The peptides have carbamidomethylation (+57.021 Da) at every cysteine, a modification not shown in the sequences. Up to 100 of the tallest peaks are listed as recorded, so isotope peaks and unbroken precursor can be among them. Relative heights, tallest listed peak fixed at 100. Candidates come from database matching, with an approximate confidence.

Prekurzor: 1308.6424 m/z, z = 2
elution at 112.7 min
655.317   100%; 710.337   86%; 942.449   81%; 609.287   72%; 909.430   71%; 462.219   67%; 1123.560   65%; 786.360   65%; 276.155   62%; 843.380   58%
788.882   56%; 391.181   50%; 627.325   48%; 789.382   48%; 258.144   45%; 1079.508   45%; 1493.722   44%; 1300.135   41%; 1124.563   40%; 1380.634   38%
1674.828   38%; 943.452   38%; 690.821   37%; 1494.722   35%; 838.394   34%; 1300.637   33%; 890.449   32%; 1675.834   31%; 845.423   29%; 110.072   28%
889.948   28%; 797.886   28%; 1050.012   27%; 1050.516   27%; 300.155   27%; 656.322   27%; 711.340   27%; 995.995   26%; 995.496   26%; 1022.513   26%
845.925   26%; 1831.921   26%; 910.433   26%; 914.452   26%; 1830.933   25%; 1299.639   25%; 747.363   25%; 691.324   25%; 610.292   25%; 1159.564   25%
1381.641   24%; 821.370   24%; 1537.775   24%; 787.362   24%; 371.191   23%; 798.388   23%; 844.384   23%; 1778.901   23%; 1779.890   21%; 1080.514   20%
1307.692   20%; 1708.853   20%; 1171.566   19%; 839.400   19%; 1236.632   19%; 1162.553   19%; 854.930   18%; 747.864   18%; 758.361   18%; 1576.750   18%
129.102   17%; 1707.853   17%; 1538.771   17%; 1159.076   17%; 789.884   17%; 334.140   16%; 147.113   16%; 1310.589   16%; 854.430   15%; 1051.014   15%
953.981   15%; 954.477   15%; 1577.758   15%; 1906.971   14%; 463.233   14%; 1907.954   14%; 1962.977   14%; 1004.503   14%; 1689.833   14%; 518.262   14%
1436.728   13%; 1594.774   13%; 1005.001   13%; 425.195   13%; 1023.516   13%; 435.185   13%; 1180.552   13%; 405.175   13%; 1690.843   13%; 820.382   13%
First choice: ALDAFHMGVHTEAITLAQTFADEK
How sure: 0.99
Modified residues: none
Formula: C116H178N30O37S
Matched intensity: 94%
Bond coverage: 20 of 23
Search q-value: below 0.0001
From protein: Hemolysin secretion protein (HCBAA847_2012, A0AAI8MNZ3)
Residues: 365-388
Protein's organism: Helicobacter cinaedi
Stretches of unproven order: A1-D3, E12-A13
Peak assignments:
110.072,imm H
129.102,y(1)-18
147.113,y(1)
258.144,y(2)-18
276.155,y(2)
300.155,b(3)
334.140,int. DAF
371.191,b(4)
391.181,y(3)
425.195,int. HMGV
435.185,int. TFAD
462.219,y(4)
518.262,b(5)
609.287,y(5)
610.292,y(5) isotope
627.325,a(6)
655.317,b(6)
656.322,b(6) isotope
690.821,b(13)^2+
691.324,b(13)^2+ isotope
710.337,y(6)
711.340,y(6) isotope
747.363,b(14)^2+
747.864,b(14)^2+ isotope
758.361,a(7)
786.360,b(7)
787.362,b(7) isotope
788.882,b(15)-18^2+
789.382,b(15)-18^2+ isotope
789.884,b(15)-18^2+ 2nd isotope
797.886,b(15)^2+
798.388,b(15)^2+ isotope
820.382,y(7)-18
821.370,y(7)-17
838.394,y(7)
839.400,y(7) isotope
843.380,b(8)
844.384,b(8) isotope
845.423,b(16)-18^2+
845.925,b(16)-18^2+ isotope
854.430,b(16)^2+
854.930,b(16)^2+ isotope
889.948,b(17)^2+
890.449,b(17)^2+ isotope
909.430,y(8)
910.433,y(8) isotope
914.452,a(9)
942.449,b(9)
943.452,b(9) isotope
953.981,b(18)^2+
954.477,b(18)^2+ isotope
995.496,b(19)-18^2+
995.995,b(19)-18^2+ isotope
1004.503,b(19)^2+
1005.001,b(19)^2+ isotope
1022.513,y(9)
1023.516,y(9) isotope
1050.012,y(19)^2+
1050.516,y(19)^2+ isotope
1051.014,y(19)^2+ 2nd isotope
1079.508,b(10)
1080.514,b(10) isotope
1123.560,y(10)
1124.563,y(10) isotope
1159.076,y(21)^2+
1162.553,b(11)-18
1180.552,b(11)
1299.639,precursor-18^2+
1300.135,precursor-18^2+ isotope
1300.637,precursor-18^2+ 2nd isotope
1380.634,b(13)
1381.641,b(13) isotope
1436.728,y(13)
1493.722,b(14)
1494.722,b(14) isotope
1537.775,y(14)
1538.771,y(14) isotope
1576.750,b(15)-18
1577.758,b(15)-18 isotope
1594.774,b(15)
1674.828,y(15)
1675.834,y(15) isotope
1689.833,b(16)-18
1690.843,b(16)-18 isotope
1707.853,b(16)
1708.853,b(16) isotope
1778.901,b(17)
1779.890,b(17) isotope
1830.933,y(17)
1831.921,y(17) isotope

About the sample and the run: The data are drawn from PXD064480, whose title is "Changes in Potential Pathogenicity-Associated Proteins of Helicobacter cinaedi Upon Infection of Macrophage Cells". Species sampled: Helicobacter cinaedi CCUG 18818 = ATCC BAA-847. Experimental condition: strain: ATCC BAA-847. Peptides were produced with trypsin as the protease. The data come from Q Exactive HF.